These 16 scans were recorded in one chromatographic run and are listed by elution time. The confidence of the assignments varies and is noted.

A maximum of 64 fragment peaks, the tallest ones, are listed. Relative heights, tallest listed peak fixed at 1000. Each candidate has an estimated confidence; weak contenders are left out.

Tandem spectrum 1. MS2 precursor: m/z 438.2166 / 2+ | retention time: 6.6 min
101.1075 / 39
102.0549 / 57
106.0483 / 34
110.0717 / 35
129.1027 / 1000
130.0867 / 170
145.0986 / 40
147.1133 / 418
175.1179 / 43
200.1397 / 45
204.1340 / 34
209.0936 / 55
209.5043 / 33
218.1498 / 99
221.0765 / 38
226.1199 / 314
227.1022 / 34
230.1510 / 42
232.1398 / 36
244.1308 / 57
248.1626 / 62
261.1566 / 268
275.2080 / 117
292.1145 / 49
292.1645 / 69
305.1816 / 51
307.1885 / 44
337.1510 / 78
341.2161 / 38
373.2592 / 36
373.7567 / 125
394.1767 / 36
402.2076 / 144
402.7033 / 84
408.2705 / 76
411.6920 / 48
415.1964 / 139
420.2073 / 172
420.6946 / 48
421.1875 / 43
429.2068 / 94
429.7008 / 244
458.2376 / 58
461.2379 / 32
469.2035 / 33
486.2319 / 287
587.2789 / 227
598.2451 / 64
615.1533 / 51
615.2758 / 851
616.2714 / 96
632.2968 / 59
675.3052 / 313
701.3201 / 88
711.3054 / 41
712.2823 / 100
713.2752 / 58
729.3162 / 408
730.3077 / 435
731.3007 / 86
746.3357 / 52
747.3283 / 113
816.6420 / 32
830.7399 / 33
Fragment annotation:
* 101.1075 = Imm-K
* 102.0549 = Imm-E
* 129.1027 = y1-H2O
* 130.0867 = y1-NH3
* 147.1133 = y1
* 244.1308 = y2-NH3
* 261.1566 = y2
* 415.1964 = b3
* 429.2068 = p-H2O^2+
* 429.7008 = p-NH3^2+
* 458.2376 = a4
* 461.2379 = y4
* 469.2035 = b4-NH3
* 486.2319 = b4
* 587.2789 = a5
* 598.2451 = b5-NH3
* 615.2758 = b5
* 701.3201 = a6
* 711.3054 = b6-H2O
* 729.3162 = b6
First choice: REEAENK
Est. probability: 55%
Observed mass: 874.419 Da

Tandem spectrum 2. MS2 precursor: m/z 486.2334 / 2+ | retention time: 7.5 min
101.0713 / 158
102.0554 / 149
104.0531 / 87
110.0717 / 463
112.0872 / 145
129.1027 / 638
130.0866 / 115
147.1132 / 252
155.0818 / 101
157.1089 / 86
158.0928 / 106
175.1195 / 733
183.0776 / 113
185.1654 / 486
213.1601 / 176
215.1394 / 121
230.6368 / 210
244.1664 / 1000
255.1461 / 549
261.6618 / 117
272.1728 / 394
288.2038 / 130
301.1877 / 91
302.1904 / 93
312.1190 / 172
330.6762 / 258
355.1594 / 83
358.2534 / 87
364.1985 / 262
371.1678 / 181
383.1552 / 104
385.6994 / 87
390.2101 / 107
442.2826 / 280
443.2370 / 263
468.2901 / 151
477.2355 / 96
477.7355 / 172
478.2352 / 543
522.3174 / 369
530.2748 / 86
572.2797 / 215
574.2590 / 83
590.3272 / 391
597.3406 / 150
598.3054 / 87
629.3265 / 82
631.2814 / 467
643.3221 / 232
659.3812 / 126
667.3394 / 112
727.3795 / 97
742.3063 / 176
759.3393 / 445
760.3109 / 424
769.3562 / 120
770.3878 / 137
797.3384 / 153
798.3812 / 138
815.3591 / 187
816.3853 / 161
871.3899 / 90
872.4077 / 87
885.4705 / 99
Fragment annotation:
* 101.0713 = Imm-Q
* 102.0554 = Imm-E
* 112.0872 = Imm-R-NH3
* 155.0818 = a2
* 157.1089 = y1-H2O
* 158.0928 = y1-NH3
* 175.1195 = y1
* 183.0776 = b2
* 312.1190 = b3
* 330.6762 = y5^2+
* 355.1594 = a4
* 383.1552 = b4
* 443.2370 = y3-NH3
* 572.2797 = y4-NH3
* 643.3221 = y5-NH3
* 797.3384 = b7
First choice: [Gln->pyro-Glu]-QAEAERER
Est. probability: 60%
Observed mass: 970.452 Da

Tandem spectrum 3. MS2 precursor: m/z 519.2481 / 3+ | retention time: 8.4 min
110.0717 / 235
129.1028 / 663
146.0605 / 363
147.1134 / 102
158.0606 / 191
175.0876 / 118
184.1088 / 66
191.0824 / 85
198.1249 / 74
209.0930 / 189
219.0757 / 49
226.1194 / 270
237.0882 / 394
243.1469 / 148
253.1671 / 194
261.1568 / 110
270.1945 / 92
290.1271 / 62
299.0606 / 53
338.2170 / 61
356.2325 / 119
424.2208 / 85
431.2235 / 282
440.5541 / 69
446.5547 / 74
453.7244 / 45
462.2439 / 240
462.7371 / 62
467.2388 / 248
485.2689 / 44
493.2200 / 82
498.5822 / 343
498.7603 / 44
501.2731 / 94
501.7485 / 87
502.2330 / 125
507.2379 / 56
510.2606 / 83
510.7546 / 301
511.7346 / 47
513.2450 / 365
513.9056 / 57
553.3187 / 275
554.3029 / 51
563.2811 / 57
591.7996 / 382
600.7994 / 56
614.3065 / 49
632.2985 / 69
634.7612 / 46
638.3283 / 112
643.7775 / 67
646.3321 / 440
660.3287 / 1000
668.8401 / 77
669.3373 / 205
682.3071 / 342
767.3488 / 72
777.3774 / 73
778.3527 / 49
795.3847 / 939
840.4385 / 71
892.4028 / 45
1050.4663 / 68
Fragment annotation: nothing assigned
First choice: none found
Observed mass: 1554.722 Da

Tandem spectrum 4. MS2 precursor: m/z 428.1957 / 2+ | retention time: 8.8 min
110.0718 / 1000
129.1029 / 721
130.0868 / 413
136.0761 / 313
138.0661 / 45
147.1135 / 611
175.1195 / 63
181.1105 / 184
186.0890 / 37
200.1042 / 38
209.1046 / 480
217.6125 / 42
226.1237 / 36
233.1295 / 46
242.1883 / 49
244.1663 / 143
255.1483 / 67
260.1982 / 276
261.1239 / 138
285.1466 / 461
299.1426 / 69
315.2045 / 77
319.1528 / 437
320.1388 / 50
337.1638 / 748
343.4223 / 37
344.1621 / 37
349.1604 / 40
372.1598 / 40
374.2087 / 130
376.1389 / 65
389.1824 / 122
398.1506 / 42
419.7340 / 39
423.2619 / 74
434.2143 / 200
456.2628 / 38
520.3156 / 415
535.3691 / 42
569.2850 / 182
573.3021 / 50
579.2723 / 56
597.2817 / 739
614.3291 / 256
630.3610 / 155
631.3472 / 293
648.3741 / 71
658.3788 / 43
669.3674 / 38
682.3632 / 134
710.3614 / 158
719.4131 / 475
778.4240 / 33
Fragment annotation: nothing assigned
First choice: unassigned
Observed mass: 854.377 Da
Seems to contain ions of: HAQPYLK, charge 2, m/z 428.74; its peaks: y1 147.1135, b2 209.1046, y2 260.1982, b3 337.1638, y3 423.2619, b4 434.2143, y4 520.3156, b5 597.2817, y5 648.3741, b6 710.3614, y6 719.4131

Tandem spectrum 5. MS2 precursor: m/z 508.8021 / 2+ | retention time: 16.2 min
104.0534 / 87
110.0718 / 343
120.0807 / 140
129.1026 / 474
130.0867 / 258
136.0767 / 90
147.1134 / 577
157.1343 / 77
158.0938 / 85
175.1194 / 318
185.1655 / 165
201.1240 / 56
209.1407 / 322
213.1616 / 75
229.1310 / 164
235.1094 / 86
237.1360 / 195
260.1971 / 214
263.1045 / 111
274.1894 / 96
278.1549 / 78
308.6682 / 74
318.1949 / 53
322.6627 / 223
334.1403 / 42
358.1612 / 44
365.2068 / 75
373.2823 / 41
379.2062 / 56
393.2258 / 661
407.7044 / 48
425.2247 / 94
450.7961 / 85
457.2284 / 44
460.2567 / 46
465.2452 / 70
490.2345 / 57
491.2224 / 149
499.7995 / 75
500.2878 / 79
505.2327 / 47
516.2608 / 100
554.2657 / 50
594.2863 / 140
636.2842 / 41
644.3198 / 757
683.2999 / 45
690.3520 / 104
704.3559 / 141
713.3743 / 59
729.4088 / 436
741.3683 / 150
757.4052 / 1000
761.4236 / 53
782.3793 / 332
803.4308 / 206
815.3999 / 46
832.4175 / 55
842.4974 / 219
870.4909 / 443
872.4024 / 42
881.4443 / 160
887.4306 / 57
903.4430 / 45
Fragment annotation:
* 104.0534 = Imm-M
* 129.1026 = y1-H2O
* 130.0867 = y1-NH3
* 147.1134 = y1
* 260.1971 = y2
* 322.6627 = b5^2+
* 373.2823 = y3
* 379.2062 = b6^2+
* 499.7995 = p-H2O^2+
* 500.2878 = p-NH3^2+
* 516.2608 = b4
* 644.3198 = b5
* 729.4088 = a6
* 757.4052 = b6
* 761.4236 = y6
* 842.4974 = a7
* 870.4909 = b7
First choice: VRMEQIIK
Est. probability: 75%
Observed mass: 1015.590 Da
Further peaks fit a co-eluting peptide: HVVEEFMK, charge 2, m/z 509.76; its peaks: b2 237.1360, y2 278.1549, y3 425.2247, b4 465.2452, y4 554.2657, b5 594.2863, y6 782.3793, b7 872.4024, y7 881.4443

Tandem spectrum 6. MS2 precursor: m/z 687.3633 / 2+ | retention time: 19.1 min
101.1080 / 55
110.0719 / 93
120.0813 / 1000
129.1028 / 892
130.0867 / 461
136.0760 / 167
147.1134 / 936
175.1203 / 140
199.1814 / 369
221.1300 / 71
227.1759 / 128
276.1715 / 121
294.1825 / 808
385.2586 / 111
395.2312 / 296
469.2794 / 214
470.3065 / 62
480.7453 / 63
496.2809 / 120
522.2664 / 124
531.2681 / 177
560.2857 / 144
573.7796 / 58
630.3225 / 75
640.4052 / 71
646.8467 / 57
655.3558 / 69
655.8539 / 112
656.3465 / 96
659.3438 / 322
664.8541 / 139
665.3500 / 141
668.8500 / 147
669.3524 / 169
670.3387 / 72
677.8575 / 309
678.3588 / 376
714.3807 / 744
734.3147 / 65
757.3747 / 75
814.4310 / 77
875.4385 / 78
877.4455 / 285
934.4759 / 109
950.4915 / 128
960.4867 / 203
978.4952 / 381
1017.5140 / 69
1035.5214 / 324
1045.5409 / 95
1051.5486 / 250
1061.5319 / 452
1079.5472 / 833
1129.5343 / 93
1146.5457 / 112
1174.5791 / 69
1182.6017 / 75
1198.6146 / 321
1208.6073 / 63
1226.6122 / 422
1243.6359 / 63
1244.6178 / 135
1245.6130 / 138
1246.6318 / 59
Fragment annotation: nothing assigned
First choice: unassigned
Observed mass: 1372.712 Da

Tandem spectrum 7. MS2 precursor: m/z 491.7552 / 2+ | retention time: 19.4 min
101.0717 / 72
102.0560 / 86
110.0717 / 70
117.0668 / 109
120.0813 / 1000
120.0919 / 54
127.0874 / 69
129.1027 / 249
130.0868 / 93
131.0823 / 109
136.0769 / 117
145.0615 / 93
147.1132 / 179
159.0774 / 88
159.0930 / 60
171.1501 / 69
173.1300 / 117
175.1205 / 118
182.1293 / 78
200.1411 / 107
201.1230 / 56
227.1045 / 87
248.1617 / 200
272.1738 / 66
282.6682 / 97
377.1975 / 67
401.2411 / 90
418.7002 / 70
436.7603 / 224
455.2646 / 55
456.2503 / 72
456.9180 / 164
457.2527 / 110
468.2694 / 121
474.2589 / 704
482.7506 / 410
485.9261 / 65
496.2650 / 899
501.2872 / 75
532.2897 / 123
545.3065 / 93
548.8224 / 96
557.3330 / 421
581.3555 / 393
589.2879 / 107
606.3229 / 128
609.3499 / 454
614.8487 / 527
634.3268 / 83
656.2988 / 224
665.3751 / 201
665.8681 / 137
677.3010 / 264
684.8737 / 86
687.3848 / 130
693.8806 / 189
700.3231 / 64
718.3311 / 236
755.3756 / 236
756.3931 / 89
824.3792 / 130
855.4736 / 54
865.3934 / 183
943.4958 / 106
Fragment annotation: nothing assigned
First choice: no peptide assigned
Observed mass: 981.496 Da

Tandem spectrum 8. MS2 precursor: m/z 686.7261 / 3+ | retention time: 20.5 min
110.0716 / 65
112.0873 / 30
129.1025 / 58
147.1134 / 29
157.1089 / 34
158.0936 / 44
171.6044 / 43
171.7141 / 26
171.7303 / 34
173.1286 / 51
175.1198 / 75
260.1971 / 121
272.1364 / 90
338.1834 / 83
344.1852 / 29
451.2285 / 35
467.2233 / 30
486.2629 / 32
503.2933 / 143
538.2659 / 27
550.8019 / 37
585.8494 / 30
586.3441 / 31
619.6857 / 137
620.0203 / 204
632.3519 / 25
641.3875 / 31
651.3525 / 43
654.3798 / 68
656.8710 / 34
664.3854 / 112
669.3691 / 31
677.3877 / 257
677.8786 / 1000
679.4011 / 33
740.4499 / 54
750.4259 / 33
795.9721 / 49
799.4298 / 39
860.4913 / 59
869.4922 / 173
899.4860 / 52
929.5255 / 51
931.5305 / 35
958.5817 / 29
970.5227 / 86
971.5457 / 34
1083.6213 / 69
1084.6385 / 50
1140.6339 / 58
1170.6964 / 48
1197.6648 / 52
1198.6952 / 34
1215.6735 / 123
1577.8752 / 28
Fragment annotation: nothing assigned
First choice: no peptide assigned
Observed mass: 2057.156 Da
Seems to contain ions of: RVGQSIVETIGGR, charge 2, m/z 686.39; its peaks: y1 175.1198, y5 503.2933, b10 1083.6213, b11 1140.6339, b12 1197.6648, y12 1215.6735

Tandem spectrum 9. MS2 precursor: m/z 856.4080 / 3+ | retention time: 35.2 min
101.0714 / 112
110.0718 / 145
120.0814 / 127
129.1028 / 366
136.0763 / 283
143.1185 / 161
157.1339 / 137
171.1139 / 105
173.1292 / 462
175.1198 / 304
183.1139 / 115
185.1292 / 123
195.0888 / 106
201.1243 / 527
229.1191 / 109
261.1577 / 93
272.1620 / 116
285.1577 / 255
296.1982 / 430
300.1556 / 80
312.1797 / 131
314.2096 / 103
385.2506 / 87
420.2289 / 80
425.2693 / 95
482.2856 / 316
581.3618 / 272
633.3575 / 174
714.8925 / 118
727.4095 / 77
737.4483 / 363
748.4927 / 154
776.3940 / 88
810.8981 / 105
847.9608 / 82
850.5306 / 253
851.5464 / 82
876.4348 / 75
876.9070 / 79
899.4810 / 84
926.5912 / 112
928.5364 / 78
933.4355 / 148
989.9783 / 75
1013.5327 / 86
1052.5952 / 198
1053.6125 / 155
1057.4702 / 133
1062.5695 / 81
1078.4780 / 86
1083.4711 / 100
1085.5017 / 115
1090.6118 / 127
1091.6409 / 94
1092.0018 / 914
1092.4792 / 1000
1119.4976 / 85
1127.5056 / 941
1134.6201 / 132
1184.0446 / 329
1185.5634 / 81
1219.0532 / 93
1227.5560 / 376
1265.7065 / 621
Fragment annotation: nothing assigned
First choice: none found
Observed mass: 2566.202 Da

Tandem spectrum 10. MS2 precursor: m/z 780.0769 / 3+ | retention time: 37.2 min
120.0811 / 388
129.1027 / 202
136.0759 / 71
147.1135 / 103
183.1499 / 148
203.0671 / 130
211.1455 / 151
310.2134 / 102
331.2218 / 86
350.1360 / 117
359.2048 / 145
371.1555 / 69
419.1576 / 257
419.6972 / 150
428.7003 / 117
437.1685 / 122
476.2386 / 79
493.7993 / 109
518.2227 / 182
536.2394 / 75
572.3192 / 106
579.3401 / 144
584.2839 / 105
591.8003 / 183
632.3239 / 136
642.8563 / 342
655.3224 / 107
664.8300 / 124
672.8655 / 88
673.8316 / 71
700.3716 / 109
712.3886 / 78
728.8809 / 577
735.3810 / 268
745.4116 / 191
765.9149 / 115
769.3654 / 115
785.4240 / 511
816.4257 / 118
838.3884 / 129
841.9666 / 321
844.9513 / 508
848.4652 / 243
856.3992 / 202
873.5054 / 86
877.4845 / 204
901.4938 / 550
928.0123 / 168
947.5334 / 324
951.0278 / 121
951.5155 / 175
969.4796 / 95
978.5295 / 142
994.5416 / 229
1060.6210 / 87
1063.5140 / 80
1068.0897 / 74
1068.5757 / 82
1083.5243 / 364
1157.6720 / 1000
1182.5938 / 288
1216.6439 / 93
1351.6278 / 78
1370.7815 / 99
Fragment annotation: nothing assigned
First choice: no reliable match
Observed mass: 2337.209 Da
Seems to contain ions of: SDFSVIGTWKDDIKIDAEAVK, charge 3, m/z 779.74; its peaks: y1 147.1135, b2 203.0671, b3 350.1360, b4 437.1685, y6 632.3239, y7 745.4116, y8 873.5054, y11 1216.6439

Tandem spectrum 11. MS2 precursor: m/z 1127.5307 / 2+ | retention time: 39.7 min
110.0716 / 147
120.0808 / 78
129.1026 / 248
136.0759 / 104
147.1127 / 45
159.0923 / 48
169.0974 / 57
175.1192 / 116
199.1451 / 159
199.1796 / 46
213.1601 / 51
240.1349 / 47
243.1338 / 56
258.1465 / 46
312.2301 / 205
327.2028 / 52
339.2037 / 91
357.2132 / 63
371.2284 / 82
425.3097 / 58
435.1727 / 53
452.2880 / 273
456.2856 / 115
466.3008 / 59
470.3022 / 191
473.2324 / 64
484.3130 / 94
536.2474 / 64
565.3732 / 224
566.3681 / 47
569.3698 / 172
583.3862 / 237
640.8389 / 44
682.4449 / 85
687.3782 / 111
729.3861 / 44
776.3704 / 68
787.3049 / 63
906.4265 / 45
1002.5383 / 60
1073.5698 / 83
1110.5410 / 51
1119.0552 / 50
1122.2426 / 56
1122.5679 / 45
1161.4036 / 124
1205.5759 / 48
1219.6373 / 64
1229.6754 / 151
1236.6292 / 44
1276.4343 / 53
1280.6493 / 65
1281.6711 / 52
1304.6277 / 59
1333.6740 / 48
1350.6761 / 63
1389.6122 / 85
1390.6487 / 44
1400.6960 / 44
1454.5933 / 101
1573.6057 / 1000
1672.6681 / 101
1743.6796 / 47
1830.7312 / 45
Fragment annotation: nothing assigned
First choice: not identified
Observed mass: 2253.047 Da

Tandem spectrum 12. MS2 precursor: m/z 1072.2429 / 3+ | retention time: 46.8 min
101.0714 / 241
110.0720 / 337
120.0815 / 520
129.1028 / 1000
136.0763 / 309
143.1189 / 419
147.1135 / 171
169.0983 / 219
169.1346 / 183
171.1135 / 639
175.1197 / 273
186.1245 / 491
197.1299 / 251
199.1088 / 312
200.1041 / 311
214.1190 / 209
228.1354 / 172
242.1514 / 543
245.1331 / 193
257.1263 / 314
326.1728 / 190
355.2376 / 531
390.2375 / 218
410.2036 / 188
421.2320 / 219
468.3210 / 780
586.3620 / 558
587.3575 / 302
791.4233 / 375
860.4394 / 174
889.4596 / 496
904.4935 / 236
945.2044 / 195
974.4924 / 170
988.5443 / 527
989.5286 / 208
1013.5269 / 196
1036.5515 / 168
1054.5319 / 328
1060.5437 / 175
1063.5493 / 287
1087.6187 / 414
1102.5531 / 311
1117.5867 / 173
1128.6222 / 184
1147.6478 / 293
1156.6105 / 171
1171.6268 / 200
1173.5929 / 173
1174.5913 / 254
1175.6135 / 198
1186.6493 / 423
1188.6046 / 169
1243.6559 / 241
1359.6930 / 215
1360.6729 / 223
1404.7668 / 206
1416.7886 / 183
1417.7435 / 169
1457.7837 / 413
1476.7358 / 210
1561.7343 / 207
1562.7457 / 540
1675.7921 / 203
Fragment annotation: nothing assigned
First choice: unidentified
Observed mass: 3213.707 Da
Seems to contain ions of: AAVILISDGEANVGMDPVTAAK, charge 2, m/z 1071.56; its peaks: y1 147.1135, b3 242.1514, y4 390.2375, b5 468.3210, y11 1102.5531, y12 1173.5929

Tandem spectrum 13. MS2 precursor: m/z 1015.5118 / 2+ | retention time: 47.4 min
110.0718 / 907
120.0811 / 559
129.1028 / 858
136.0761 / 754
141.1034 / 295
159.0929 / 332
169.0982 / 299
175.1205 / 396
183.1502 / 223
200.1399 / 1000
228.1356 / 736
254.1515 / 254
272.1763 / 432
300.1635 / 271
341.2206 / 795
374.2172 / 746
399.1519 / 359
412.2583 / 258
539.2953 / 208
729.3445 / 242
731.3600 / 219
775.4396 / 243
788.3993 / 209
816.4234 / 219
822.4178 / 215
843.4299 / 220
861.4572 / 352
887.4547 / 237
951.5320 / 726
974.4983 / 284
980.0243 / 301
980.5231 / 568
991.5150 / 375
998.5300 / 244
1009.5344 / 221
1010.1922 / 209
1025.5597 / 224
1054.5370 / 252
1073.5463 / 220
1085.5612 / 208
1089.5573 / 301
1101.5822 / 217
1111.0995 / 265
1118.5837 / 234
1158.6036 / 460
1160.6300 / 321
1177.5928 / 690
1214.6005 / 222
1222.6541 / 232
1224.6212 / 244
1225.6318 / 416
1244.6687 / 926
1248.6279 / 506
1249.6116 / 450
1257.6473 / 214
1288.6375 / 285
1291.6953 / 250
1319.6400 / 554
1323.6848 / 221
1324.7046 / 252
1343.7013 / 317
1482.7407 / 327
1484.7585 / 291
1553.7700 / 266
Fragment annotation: nothing assigned
First choice: no confident match
Observed mass: 2029.009 Da

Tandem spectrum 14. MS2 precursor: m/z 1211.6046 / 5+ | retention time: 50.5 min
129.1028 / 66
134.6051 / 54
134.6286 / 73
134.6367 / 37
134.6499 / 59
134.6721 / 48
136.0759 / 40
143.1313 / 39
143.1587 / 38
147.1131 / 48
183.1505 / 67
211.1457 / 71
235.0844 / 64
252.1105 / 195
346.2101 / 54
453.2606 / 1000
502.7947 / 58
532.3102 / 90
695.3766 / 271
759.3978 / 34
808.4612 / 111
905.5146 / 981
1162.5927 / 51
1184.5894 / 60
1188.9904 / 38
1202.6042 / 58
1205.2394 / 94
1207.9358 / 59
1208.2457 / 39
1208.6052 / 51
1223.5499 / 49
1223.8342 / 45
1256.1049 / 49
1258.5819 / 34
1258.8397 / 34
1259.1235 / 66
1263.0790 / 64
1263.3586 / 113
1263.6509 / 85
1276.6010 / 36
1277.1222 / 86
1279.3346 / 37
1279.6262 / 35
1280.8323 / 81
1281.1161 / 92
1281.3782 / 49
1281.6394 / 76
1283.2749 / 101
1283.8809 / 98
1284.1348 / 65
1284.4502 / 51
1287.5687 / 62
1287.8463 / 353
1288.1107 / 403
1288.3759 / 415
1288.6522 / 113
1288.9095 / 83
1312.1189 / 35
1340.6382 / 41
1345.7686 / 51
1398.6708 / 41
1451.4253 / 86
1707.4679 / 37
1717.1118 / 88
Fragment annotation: nothing assigned
First choice: no reliable match
Observed mass: 6052.987 Da

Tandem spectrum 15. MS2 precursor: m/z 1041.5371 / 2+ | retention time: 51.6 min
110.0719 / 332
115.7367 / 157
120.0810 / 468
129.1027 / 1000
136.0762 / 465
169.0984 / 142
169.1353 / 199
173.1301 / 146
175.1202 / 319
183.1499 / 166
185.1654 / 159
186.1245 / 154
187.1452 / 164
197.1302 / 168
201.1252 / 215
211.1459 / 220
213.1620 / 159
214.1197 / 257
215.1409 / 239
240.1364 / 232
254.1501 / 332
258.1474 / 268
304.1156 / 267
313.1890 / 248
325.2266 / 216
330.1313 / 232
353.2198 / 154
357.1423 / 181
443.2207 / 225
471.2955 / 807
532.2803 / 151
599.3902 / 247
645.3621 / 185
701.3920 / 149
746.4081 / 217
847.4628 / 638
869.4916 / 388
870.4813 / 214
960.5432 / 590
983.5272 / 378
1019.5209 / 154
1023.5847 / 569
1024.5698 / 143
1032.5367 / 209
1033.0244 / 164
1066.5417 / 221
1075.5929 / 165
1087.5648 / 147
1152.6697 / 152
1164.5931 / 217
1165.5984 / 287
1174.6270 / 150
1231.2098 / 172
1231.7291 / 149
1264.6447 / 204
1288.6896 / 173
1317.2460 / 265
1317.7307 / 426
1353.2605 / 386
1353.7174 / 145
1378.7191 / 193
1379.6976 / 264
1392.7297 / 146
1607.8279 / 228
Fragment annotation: nothing assigned
First choice: unknown
Observed mass: 2081.060 Da

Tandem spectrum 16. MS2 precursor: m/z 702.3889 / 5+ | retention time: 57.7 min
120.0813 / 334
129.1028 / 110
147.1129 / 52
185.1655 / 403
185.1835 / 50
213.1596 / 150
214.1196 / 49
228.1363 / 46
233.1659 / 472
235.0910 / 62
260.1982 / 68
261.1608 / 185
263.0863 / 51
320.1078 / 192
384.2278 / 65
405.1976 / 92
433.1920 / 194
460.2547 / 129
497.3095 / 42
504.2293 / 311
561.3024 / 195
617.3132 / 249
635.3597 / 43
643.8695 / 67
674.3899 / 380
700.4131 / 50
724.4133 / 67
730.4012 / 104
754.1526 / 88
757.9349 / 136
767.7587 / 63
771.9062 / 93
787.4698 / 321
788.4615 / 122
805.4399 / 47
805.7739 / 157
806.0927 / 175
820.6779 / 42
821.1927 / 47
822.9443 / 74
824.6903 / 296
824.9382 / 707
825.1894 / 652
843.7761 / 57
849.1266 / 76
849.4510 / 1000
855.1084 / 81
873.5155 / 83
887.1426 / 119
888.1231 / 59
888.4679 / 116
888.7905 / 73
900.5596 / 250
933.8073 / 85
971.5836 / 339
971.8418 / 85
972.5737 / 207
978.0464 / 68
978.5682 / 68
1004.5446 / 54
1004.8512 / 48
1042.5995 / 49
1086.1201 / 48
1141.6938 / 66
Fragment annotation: nothing assigned
First choice: no peptide assigned
Observed mass: 3506.908 Da

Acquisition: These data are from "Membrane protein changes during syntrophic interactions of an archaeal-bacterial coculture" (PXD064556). Species listed for the study: Nitratidesulfovibrio vulgaris str. Hildenborough and Methanococcus maripaludis S2. Protein cleavage by trypsin. Spectra were recorded on Orbitrap Exploris 480 using HCD fragmentation.